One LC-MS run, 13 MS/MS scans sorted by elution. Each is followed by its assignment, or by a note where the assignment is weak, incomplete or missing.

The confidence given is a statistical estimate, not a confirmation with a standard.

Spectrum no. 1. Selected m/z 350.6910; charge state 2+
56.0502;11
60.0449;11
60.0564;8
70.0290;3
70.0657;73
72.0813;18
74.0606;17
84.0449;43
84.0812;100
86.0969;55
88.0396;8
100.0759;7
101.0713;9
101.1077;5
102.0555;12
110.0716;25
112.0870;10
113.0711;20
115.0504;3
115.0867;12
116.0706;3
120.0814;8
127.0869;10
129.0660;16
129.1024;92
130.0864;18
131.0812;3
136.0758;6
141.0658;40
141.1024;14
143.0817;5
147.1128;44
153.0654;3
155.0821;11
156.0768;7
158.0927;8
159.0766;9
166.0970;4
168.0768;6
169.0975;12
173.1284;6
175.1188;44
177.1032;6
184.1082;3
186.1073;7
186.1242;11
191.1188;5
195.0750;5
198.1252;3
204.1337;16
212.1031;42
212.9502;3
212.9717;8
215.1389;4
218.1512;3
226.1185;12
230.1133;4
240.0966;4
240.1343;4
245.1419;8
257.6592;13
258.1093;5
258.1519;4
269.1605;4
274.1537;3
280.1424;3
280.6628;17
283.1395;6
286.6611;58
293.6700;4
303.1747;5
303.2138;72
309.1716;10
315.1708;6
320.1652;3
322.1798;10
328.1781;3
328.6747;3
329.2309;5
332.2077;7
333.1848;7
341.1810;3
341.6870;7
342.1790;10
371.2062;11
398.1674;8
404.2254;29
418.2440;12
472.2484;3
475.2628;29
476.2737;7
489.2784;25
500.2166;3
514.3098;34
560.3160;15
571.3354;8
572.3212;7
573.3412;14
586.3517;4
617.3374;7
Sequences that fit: {"GGPADRK": "70%", "AGPAASAR": "5%", "T(-h2o)AGADRK": "5%", "another sequence or form": "20%"}
Another sequence also explains some of the peaks.
Fragment assignments (first sequence): Imm-P at 70.0657 | Imm-K-NH3 at 84.0812 | Imm-D at 88.0396 | Imm-K at 101.1077 | Imm-R-NH3 at 112.0870 | b2 at 115.0504 | y1-H2O at 129.1024 | y1-NH3 at 130.0864 | y1 at 147.1128 | a3 at 184.1082 | b3 at 212.1031 | internal-GPA at 226.1185 | y4^2 at 245.1419 | b4 at 283.1395 | y5^2 at 293.6700 | y2 at 303.2138 | y6^2 at 322.1798 | prec-H2O^2 at 341.6870 | prec-NH3^2 at 342.1790 | b5 at 398.1674 | y3 at 418.2440 | y4-NH3 at 472.2484 | y4 at 489.2784

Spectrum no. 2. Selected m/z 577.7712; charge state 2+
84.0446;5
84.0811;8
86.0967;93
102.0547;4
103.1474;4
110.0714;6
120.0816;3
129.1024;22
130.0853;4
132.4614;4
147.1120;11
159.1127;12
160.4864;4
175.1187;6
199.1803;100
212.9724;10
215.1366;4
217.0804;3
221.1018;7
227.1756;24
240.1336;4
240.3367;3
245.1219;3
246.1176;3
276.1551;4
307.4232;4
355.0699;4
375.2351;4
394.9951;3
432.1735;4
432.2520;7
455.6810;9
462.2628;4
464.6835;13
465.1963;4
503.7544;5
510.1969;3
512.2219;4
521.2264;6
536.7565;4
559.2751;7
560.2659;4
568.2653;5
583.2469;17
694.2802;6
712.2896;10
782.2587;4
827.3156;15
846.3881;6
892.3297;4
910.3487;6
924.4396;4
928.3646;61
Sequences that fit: {"LITDEC(triox)REK": "90%"}
Chemical formula: C45H79N13O20S; Calculated mass: 1153.5285 Da; Error: -0.6 ppm; Residues the ladder does not order: none
Fragment assignments: Imm-E-H2O at 84.0446 | Imm-K-NH3 at 84.0811 | Imm-L/I at 86.0967 | Imm-E at 102.0547 | y1-H2O at 129.1024 | y1-NH3 at 130.0853 | y1 at 147.1120 | a2 at 199.1803 | internal-IT at 215.1366 | internal-TD at 217.0804 | b2 at 227.1756 | y2 at 276.1551 | y3 at 432.2520 | y7-H2O^2 at 455.6810 | y7^2 at 464.6835 | y8-H2O^2 at 512.2219 | y8^2 at 521.2264 | y4 at 583.2469 | y5-H2O at 694.2802 | y5 at 712.2896 | y6 at 827.3156 | y7-H2O at 910.3487 | y7 at 928.3646

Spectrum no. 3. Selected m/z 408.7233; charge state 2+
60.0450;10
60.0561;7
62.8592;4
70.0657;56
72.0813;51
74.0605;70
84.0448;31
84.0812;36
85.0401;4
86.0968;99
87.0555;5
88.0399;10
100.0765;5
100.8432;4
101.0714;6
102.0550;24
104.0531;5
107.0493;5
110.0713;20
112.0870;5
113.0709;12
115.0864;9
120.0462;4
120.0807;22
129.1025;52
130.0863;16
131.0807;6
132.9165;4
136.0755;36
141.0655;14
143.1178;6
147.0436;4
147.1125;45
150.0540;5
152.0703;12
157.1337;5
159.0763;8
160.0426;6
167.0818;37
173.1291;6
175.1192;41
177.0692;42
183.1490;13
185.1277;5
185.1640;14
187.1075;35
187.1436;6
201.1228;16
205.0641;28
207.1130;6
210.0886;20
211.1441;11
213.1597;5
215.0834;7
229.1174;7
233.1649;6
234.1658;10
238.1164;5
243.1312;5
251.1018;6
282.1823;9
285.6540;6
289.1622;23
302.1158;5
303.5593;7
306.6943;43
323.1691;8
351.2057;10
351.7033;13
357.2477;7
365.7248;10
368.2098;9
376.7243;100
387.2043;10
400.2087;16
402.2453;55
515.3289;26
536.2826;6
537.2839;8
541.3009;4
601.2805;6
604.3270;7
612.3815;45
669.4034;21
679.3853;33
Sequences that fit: {"M(ox)GPLINR": "99%"}
Chemical formula: C34H61N11O10S; Calculated mass: 815.4324 Da; Error: -0.4 ppm; Residues the ladder does not order: none
Fragment assignments: Imm-P at 70.0657 | Imm-L/I at 86.0968 | Imm-N at 87.0555 | Imm-M at 104.0531 | Imm-R-NH3 at 112.0870 | a1 at 120.0462 | b2-CH4SO at 141.0655 | y1 at 175.1192 | a2 at 177.0692 | b2 at 205.0641 | b3-CH4SO at 238.1164 | y2 at 289.1622 | b3 at 302.1158 | y5^2 at 306.6943 | prec-CH4SO^2 at 376.7243 | prec-NH3^2 at 400.2087 | y3 at 402.2453 | y4 at 515.3289 | y5 at 612.3815 | y6 at 669.4034

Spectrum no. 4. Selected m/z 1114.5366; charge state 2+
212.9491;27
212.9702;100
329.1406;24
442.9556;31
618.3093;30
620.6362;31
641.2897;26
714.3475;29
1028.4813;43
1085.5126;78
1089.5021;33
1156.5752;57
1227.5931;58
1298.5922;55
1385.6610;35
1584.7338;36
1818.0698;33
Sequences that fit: {"AAQAETAAQSAAAGPQGQEQDVK as its M+1 isotope": "90%"}
Chemical formula: C90H147N29O37; Calculated mass: 2226.0513 Da; Residues the ladder does not order: A1-A7, S10-A11, P15-Q18, E19-K23
Fragment assignments: y5 at 618.3093 | b8 at 714.3475 | y9 at 1028.4813 | y10 at 1085.5126 | y11 at 1156.5752 | y12 at 1227.5931 | y14 at 1385.6610 | y16 at 1584.7338

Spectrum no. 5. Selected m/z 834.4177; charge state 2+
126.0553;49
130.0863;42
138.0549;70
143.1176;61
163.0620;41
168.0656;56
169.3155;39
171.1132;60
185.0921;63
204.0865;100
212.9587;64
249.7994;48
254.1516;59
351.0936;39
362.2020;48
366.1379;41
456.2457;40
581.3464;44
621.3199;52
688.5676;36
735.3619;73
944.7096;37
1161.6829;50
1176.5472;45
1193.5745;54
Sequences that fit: {"GLTTTGNSSLNSTANTK as its M+1 isotope": "90%"}
Chemical formula: C66H115N21O29; Calculated mass: 1665.8170 Da; Residues the ladder does not order: G1-L2, G6-L10, S12-A14, N15-K17
Fragment assignments: y1-NH3 at 130.0863 | a2 at 143.1176 | b2 at 171.1132 | b3-H2O at 254.1516 | y3 at 362.2020 | b5-H2O at 456.2457 | y6 at 621.3199 | y7 at 735.3619 | y12-NH3 at 1176.5472 | y12 at 1193.5745

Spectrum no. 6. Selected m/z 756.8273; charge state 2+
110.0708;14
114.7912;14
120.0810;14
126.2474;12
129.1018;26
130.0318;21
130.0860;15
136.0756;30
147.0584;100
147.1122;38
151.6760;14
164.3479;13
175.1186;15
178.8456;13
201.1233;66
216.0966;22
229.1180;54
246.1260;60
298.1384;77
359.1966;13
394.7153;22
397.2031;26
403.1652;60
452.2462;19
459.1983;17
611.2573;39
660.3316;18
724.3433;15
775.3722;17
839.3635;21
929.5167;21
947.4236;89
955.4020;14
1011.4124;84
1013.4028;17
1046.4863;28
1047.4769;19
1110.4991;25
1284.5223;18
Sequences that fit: {"VEC(pam)VGDDIAW(diox)M(ox)R": "90%"}
Chemical formula: C62H97N17O23S2; Calculated mass: 1511.6385 Da; Error: +1.0 ppm; Residues the ladder does not order: V1-E2, G5-D6, A9-M11
Fragment assignments: y1 at 175.1186 | a2 at 201.1233 | b2 at 229.1180 | b3 at 403.1652 | y4 at 611.2573 | y5 at 724.3433 | y6-CH4SO at 775.3722 | y6 at 839.3635 | y8-CH4SO at 947.4236 | b9-H2O at 955.4020 | y8 at 1011.4124 | y9-CH4SO at 1046.4863 | y9 at 1110.4991 | y10 at 1284.5223

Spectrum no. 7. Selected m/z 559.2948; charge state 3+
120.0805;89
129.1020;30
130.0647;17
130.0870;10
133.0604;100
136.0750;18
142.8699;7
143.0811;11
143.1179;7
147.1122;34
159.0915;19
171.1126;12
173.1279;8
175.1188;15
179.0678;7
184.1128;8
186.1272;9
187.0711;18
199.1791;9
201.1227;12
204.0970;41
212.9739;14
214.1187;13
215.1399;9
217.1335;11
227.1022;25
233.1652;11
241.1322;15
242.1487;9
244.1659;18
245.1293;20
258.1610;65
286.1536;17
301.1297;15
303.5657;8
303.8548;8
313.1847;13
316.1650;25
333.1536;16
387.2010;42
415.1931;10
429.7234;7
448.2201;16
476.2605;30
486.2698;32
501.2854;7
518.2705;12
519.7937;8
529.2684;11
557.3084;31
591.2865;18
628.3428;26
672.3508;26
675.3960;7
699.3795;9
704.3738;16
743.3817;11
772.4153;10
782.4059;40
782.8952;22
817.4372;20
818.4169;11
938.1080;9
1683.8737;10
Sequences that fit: {"YDAQLILENNSGIPK as its M+1 isotope": "40%", "another sequence or form": "60%"}
Fragment assignments: y1-H2O at 129.1020 | y1-NH3 at 130.0870 | Imm-Y at 136.0750 | y1 at 147.1122 | y5-H2O^2 at 242.1487 | y2 at 244.1659 | y8^2 at 429.7234 | y9^2 at 486.2698 | b5 at 591.2865 | b6 at 704.3738 | b7 at 817.4372

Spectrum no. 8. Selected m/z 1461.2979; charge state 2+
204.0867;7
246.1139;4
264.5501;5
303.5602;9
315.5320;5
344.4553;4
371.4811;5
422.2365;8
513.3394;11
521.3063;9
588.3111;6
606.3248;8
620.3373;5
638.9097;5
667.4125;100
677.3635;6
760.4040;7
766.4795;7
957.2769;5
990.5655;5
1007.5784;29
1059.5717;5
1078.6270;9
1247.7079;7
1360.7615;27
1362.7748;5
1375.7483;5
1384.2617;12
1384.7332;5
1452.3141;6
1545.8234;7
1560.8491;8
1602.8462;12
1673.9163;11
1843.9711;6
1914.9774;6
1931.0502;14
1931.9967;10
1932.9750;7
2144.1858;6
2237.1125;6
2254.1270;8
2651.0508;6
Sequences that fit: {"GPPPSGIATLVSGIAGGGAPGQAPGSVPGPGLVK as its M+1 isotope": "90%"}
Chemical formula: C130H214N36O40; Calculated mass: 2919.5818 Da; Residues the ladder does not order: G1-I7, T9-V11, G13-I14, G17-A19, P20-Q22, P24-S26, P28-G29, P30-K34
Fragment assignments: internal-PGPGL at 422.2365 | y5 at 513.3394 | internal-PGPGLV at 521.3063 | b7-H2O at 588.3111 | b7 at 606.3248 | y7 at 667.4125 | b8 at 677.3635 | b9-H2O at 760.4040 | y8 at 766.4795 | b11 at 990.5655 | y11 at 1007.5784 | b12-H2O at 1059.5717 | y12 at 1078.6270 | b14 at 1247.7079 | y15 at 1360.7615 | b16 at 1375.7483 | y18 at 1545.8234 | b19 at 1560.8491 | y19 at 1602.8462 | y20 at 1673.9163 | y22 at 1843.9711 | y23 at 1931.0502 | b27-NH3 at 2237.1125

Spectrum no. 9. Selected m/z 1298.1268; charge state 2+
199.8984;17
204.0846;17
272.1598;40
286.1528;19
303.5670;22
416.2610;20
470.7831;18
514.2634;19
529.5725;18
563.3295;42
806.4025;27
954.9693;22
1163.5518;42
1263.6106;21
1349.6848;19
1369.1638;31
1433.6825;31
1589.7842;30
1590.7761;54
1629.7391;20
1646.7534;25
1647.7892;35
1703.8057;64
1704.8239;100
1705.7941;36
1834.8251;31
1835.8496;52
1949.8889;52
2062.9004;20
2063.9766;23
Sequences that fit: {"TGILM(ox)LNMGGPETVEEVQ(deam)DFLQR as its M+1 isotope": "60%", "TGILM(ox)LN(deam)MGGPETVEEVQDFLQR as its M+1 isotope": "30%"}
Fragment assignments (first sequence): b3 at 272.1598 | y2-NH3 at 286.1528 | y3 at 416.2610 | b5-H2O at 514.2634 | y4 at 563.3295 | y10 at 1263.6106 | y13 at 1590.7761 | y14 at 1647.7892 | y15 at 1704.8239 | y16 at 1835.8496 | y17 at 1949.8889

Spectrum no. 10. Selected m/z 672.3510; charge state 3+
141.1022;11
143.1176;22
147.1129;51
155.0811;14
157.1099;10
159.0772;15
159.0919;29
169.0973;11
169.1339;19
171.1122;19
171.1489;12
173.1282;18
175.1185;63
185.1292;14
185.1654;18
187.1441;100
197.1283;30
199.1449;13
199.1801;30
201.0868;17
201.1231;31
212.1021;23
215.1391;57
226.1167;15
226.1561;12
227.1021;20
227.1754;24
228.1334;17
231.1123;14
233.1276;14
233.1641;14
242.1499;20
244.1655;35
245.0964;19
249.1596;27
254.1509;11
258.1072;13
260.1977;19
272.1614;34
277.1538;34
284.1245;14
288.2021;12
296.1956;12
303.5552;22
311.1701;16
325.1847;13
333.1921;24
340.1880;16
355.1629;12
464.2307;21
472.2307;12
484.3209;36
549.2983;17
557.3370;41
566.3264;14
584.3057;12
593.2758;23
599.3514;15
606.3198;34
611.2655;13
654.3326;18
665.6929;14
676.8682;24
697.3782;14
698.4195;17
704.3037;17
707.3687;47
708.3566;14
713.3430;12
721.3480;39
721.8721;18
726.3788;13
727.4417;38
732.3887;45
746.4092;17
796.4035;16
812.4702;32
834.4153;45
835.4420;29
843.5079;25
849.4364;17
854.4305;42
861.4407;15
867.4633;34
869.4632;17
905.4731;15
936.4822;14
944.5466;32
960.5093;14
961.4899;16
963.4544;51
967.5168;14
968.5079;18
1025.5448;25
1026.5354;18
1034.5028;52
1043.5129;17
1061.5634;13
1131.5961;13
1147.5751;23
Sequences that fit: {"TLGVAAAGPELAELQEMWK as its M+1 isotope": "99%"}
Chemical formula: C90H144N22O28S; Calculated mass: 2013.0241 Da; Residues the ladder does not order: T1-L2, V4-E10
Fragment assignments: y1 at 147.1129 | Imm-W at 159.0919 | a2 at 187.1441 | b2-H2O at 197.1283 | b2 at 215.1391 | internal-AGP at 226.1167 | internal-GVA at 228.1334 | internal-VAA at 242.1499 | a3 at 244.1655 | b3-H2O at 254.1509 | b3 at 272.1614 | internal-GPE at 284.1245 | y2 at 333.1921 | internal-PEL at 340.1880 | internal-AGPE at 355.1629 | y3 at 464.2307 | b7-H2O at 566.3264 | y4 at 593.2758 | y5-NH3 at 704.3037 | y5 at 721.3480 | y6 at 834.4153 | b10-H2O at 849.4364 | b10 at 867.4633 | y7 at 963.4544 | y8 at 1034.5028 | y9 at 1147.5751

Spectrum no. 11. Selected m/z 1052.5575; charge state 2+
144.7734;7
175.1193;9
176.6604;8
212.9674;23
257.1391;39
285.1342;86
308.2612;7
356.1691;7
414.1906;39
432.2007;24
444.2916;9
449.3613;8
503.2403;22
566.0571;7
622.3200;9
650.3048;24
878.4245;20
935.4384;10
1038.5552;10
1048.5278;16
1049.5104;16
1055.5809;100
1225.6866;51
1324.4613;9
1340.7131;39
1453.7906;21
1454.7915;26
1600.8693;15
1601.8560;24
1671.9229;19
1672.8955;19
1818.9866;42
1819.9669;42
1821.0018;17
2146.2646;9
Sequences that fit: {"HFFAFIDGLPLSGQEGVLR as its M+1 isotope": "99%"}
Chemical formula: C99H147N25O26; Calculated mass: 2102.0949 Da; Residues the ladder does not order: H1-F2, P10-E15, G16-L18
Fragment assignments: y1 at 175.1193 | a2 at 257.1391 | b2 at 285.1342 | b3-H2O at 414.1906 | b3 at 432.2007 | y4 at 444.2916 | b4 at 503.2403 | b5 at 650.3048 | b7 at 878.4245 | b8 at 935.4384 | y10-NH3 at 1038.5552 | b9 at 1048.5278 | y10 at 1055.5809 | y12 at 1225.6866 | y13 at 1340.7131 | y14 at 1453.7906 | y14+i at 1454.7915 | y15 at 1600.8693 | y16 at 1671.9229 | y17 at 1818.9866

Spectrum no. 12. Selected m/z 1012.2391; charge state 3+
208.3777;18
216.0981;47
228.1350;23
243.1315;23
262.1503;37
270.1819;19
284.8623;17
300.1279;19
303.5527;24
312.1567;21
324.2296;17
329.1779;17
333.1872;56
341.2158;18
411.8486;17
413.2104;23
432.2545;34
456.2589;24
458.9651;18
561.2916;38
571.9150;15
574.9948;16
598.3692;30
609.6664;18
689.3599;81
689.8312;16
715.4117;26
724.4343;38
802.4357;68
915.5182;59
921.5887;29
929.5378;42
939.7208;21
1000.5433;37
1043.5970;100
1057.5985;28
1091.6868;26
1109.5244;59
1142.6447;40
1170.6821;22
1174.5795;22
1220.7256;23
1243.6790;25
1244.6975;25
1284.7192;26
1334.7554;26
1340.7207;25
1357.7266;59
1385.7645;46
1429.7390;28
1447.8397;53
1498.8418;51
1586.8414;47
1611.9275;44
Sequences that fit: {"SQILRPLLGLENLGTANTVQLLQEVASR as its M+1 isotope": "99%"}
Chemical formula: C132H229N39O42; Calculated mass: 3032.6982 Da; Residues the ladder does not order: S1-Q2, L4-R5, P6-L8, G9-L10, G14-A16, S27-R28
Fragment assignments: b2 at 216.0981 | internal-NL at 228.1350 | internal-LE at 243.1315 | y2 at 262.1503 | b3-NH3 at 312.1567 | b3 at 329.1779 | y3 at 333.1872 | internal-VQL at 341.2158 | y4 at 432.2545 | y5 at 561.2916 | b5 at 598.3692 | y6 at 689.3599 | b13-H2O^2 at 715.4117 | b13^2 at 724.4343 | y7 at 802.4357 | y8 at 915.5182 | b8 at 921.5887 | y9 at 1043.5970 | b10 at 1091.6868 | y10 at 1142.6447 | b11 at 1220.7256 | y11 at 1243.6790 | b12 at 1334.7554 | y12-NH3 at 1340.7207 | y12 at 1357.7266 | b13 at 1447.8397 | y15 at 1586.8414

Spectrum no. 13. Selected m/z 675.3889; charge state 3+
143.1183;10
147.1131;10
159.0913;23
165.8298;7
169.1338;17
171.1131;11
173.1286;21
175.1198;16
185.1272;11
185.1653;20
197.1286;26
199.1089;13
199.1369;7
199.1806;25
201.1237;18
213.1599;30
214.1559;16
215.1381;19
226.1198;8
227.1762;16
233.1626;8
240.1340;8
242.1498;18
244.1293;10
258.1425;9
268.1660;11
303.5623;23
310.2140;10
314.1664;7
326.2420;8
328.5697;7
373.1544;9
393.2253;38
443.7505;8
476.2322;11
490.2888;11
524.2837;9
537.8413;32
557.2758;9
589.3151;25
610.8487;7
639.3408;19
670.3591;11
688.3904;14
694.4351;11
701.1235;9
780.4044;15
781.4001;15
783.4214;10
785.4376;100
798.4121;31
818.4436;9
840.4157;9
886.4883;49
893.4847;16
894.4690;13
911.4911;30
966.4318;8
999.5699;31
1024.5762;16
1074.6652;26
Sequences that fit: {"QLLWGEALLITPVLEAEK as its M+1 isotope": "99%"}
Chemical formula: C95H155N21O27; Calculated mass: 2022.1401 Da; Residues the ladder does not order: Q1-L2, L3-A7, E15-E17
Fragment assignments: y1 at 147.1131 | Imm-W at 159.0913 | internal-PV-CO at 169.1338 | internal-TP-CO at 171.1131 | internal-AL at 185.1272 | internal-VL-CO at 185.1653 | internal-PV at 197.1286 | internal-TP at 199.1089 | internal-LL-CO at 199.1806 | internal-VL at 213.1599 | a2 at 214.1559 | internal-IT at 215.1381 | internal-LL at 227.1762 | b2 at 242.1498 | y2-H2O at 258.1425 | internal-PVL at 310.2140 | y7^2 at 393.2253 | y8^2 at 443.7505 | y4 at 476.2322 | b4-NH3 at 524.2837 | y5 at 589.3151 | y6 at 688.3904 | b7-H2O at 780.4044 | b7-NH3 at 781.4001 | y7 at 785.4376 | b7 at 798.4121 | y8 at 886.4883 | b8-H2O at 893.4847 | b8-NH3 at 894.4690 | b8 at 911.4911 | y9 at 999.5699 | b9 at 1024.5762

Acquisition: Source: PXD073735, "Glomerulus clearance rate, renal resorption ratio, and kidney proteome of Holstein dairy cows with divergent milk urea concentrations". This one is from Bos taurus. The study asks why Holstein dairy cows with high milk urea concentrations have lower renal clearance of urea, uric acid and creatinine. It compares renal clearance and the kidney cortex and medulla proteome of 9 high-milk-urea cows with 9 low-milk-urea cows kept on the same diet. Sample details: strain: German Holstein; material: kidney cortex and medulla; medium: total mixed ration, 15% crude protein. Proteins were subjected to digestion with trypsin. The data come from Q Exactive HF.